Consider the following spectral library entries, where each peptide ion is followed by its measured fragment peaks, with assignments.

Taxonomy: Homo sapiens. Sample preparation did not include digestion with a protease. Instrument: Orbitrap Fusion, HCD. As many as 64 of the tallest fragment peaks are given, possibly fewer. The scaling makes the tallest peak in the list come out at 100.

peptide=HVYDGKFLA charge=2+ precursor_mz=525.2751
84.044 7
84.081 37 K-NH3 immonium
86.096 53 L/I immonium
110.071 100 H immonium
120.081 47 F immonium
129.102 46
132.102 6
136.076 15 Y immonium
138.066 10
164.118 20
173.128 6
173.481 6
185.092 4
186.124 29 GK internal
187.144 4
192.113 4
203.139 14 y2
209.140 87 a2
214.119 9
233.165 17 FL-CO internal
235.144 5
237.135 62 b2
249.090 4
261.160 7 FL internal
279.098 4 YD internal
283.140 7
301.151 6 DGK internal
315.182 4
333.192 4 GKF internal
382.187 13 b3-H2O
410.212 7
415.203 19 b7-H2O^2
424.209 14 b7^2
446.204 6
464.215 6 YDGK internal
466.753 15
480.750 26 b8^2
494.207 4
502.714 38
515.225 9 b4
516.270 5 parent-H2O^2
535.323 4 y5
572.247 8 b5
589.273 10
593.272 15
611.282 15
648.346 6
669.413 4
692.340 7
696.371 5
700.340 15 b6
710.350 6
717.351 4
724.365 16
750.413 14
799.449 7
800.452 13
813.413 26 y7
823.432 5
829.398 10 b7-H2O
830.422 4
837.445 21
847.409 6 b7
912.480 6 y8
Probability: 99%

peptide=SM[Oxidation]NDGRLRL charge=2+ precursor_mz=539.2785
84.081 2
86.097 3 L/I immonium
87.056 4 N immonium
100.088 1
112.088 2 R-NH3 immonium
115.088 1
129.103 1
132.103 1 y1
134.818 1
136.041 1
143.083 10
154.051 3
171.078 6 b2-CH4SO
173.485 2
175.121 2
197.105 1
198.089 1
235.077 2 b2
251.169 11
271.179 1 y2-NH3
288.206 3 y2
300.066 1
307.712 17 y5^2
365.705 2
401.292 3 y3
407.225 1
415.222 2
422.249 2 y7^2
428.727 2
441.299 2
441.736 3
442.228 2
450.685 1
450.702 1
450.741 37
471.765 4
473.735 2 b8^2
482.741 21
484.304 3
485.268 2
485.779 1
498.278 1
498.772 4
507.218 3
507.238 4
507.284 100 parent-CH4SO^2
530.279 2 parent-H2O^2
530.773 3 parent-NH3^2
597.390 7 y5-NH3
599.333 3
613.276 2 b6-CH4SO
614.414 1 y5
670.370 1
712.417 5 y6-NH3
713.378 3
809.436 2
826.461 8 y7-NH3
909.499 1
Probability: 99%

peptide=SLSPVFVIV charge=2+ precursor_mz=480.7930
86.096 100 L/I immonium
87.055 2
118.086 37 y1
120.081 12 F immonium
143.118 4
157.097 1 SP-CO internal
169.134 14 PV-CO internal
173.128 36 a2
173.486 2
185.092 5 SP internal
185.165 3
197.129 18 PV internal
201.123 18 b2
213.160 3 y2-H2O
214.155 2
219.149 4 VF-CO internal
231.170 27 y2
247.144 4 VF internal
266.150 3 SPV-H2O internal
270.145 2 b3-H2O
284.161 9 SPV internal
288.156 6 b3
327.154 3
330.239 2 y3
334.177 1
344.197 15 PVF internal
350.157 3
359.694 2
365.710 8
367.198 1 b4-H2O
401.214 2
403.234 3
413.218 2
415.271 4
422.253 9
423.191 2
423.692 11
424.217 5
431.229 8 SPVF internal
443.266 8 PVFV internal
466.266 4 b5-H2O
471.786 1 parent-H2O^2
477.307 1 y4
484.277 6 b5
502.303 3
512.287 2
530.298 11
556.350 4 PVFVI internal
599.319 2
603.351 2 a6
613.334 9 b6-H2O
625.371 3
631.345 14 b6
643.381 10
673.428 4 y6
702.419 3 a7
712.402 21 b7-H2O
724.307 2
730.413 40 b7
742.451 1 y7-H2O
760.460 7 y7
815.505 1 a8
825.486 12 b8-H2O
843.497 15 b8
Probability: 99%

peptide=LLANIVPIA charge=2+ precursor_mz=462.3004
86.096 100 L/I immonium
87.055 4 N immonium
90.055 28 y1
167.055 5
173.483 3
183.149 59 PI-CO internal
185.129 3 y2-H2O
186.087 24 AN internal
199.181 29 a2
200.139 9 NI-CO internal
203.139 12 y2
211.144 36 PI internal
213.160 5 IV internal
227.176 27 b2
228.134 7 NI internal
254.150 5
267.243 5
271.177 4
281.222 3
282.181 3 y3-H2O
295.238 3
298.213 7 b3
299.172 34 LAN internal
300.192 94 y3
312.708 15
324.228 3
326.244 4
327.203 6 NIV internal
341.218 4
353.218 5
359.029 28
361.234 59
367.234 10
381.213 3
384.261 9 a4
395.229 4 b4-NH3
395.265 3
398.240 10 ANIV internal
399.260 16 y4
403.779 6
412.256 33 b4
417.776 9
429.089 14
440.287 4
445.120 21
466.302 7
480.318 10
483.329 4
494.298 11
497.345 13 a5
508.313 14 b5-NH3
511.324 23
525.340 43 b5
553.372 3
579.387 9
596.413 7 a6
607.382 33 b6-NH3
622.393 4
624.408 69 b6
697.423 3 y7
704.433 4 b7-NH3
721.460 31 b7
817.517 6 b8-NH3
834.544 18 b8
Probability: 98%

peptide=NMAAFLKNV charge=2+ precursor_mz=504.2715
84.081 40 K-NH3 immonium
86.096 36 L/I immonium
87.055 20 a1
88.039 24
89.060 27
104.053 22 M immonium
118.086 13 y1
120.081 59 F immonium
125.071 12
129.102 98
133.086 21
153.066 23
159.059 8
170.092 96
173.128 20
177.112 8
191.118 9 AF-CO internal
198.076 6
201.069 8
201.123 7
215.103 11 y2-NH3
218.096 75 a2
219.113 11 AF internal
226.119 7
229.064 20 b2-NH3
232.129 24 y2
233.165 7
242.186 22 LK internal
245.129 7
246.091 95 b2
258.091 13
283.075 10
290.150 30 AAF internal
300.101 14 b3-NH3
317.128 61 b3
332.197 6 AFL internal
360.224 38 y3
371.139 5 b4-NH3
375.239 6
388.165 23 b4
403.234 11 AAFL internal
445.731 10 b8^2
446.227 6
473.308 23 y4
481.268 8
481.762 16
495.266 10 parent-H2O^2
495.759 14 parent-NH3^2
531.330 6
535.234 11 b5
574.335 7
620.377 37 y5
631.290 6 b6-NH3
645.372 10
648.317 14 b6
691.413 59 y6
744.419 6
745.424 9 y7-NH3
762.450 100 y7
776.411 13 b7
807.460 8
890.454 18 b8
891.442 22
903.474 13
Probability: 99%

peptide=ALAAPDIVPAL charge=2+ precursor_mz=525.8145
84.044 4
84.081 14
86.096 75 L/I immonium
118.086 18
120.081 39
129.102 15
132.102 18 y1
141.102 21 AP-CO internal
157.133 21 a2
166.053 5
169.097 33 AP internal
169.133 6 VP-CO internal
173.129 7
173.483 12
180.102 6
185.128 23 b2
197.128 11 VP internal
201.123 6 DI-CO internal
203.139 7 y2
205.118 11
213.087 30 PD internal
219.134 20
229.118 5 DI internal
233.165 15
245.077 5
249.123 5
256.166 21 b3
261.127 4
261.160 12
298.176 5
300.192 100 y3
312.156 6
326.171 21 PDI internal
327.203 11 b4
330.202 5
358.161 7
366.203 7
376.154 7
397.208 5 APDI internal
397.244 5
399.260 9 y4
425.241 12 PDIV internal
467.241 11
496.277 5
507.766 5
516.772 21
516.816 5
567.313 6
572.275 11
613.334 5
618.312 6
638.350 6
652.366 13 b7
680.398 8
685.358 21
721.438 6
724.424 14 y7
751.434 57 b8
821.384 5
832.426 17
846.423 8
866.496 5 y9
919.526 11 b10
933.463 7
Probability: 99%